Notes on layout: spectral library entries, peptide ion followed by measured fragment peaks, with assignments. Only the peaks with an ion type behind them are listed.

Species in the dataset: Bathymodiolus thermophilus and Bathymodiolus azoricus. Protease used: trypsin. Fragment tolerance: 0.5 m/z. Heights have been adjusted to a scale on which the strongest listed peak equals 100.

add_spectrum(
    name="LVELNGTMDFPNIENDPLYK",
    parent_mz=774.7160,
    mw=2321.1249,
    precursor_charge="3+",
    mz=[560.9, 602.0, 749.5, 750.6, 798.5, 878.5, 956.5, 973.6, 991.6, 1089.0, 1105.6, 1120.6, 1202.7],
    i=[13, 100, 31, 16, 48, 57, 29, 18, 27, 40, 11, 27, 13],
    ion=["b10(2+)", "y10(2+)", "y6", "y6 M+1", "y13(2+)", "y7", "b9-NH3", "b9 or y8-H2O", "y8", "b19(2+)", "y9", "b10", "y10"]
)
Certainty: 99%